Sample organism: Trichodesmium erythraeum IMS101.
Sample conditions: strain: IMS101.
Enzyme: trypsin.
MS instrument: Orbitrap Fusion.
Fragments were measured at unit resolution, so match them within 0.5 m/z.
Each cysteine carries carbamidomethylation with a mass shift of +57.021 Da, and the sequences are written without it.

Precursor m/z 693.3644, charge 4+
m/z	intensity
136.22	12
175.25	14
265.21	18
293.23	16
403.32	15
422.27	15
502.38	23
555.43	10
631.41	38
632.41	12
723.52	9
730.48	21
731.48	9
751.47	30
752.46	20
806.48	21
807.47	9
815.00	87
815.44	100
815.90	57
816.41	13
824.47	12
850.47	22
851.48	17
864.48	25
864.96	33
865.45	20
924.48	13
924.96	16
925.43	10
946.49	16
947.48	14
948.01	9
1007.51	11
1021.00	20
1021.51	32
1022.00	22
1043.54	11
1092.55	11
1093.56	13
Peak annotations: y(1) at 175.25, y(3) at 403.32, y(4) at 502.38, b(5) at 555.43, y(5) at 631.41, y(5) 13C at 632.41, b(7) at 723.52, y(6) at 730.48, y(6) 13C at 731.48, b(15)^2 at 815.00, b(8) at 824.47, b(16)^2 at 864.48, y(16)^2 at 924.96, y(8) at 946.49, b(19)^2 at 1021.51, y(9) at 1043.54
Call: LRVEGPATVTADRFDVPSEVEVIDR
Estimated probability: 99%
Other possibilities: none
Modifications: none
Formula: C120H196N34O41
Monoisotopic mass: 2769.4297 Da
Error: -0.4 ppm
Cleavages seen: 12 of 24
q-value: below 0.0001
Protein: DNA-directed RNA polymerase subunit alpha (rpoA, Q110D1)
Protein positions: 99-123
Observed mass: 2769.428 Da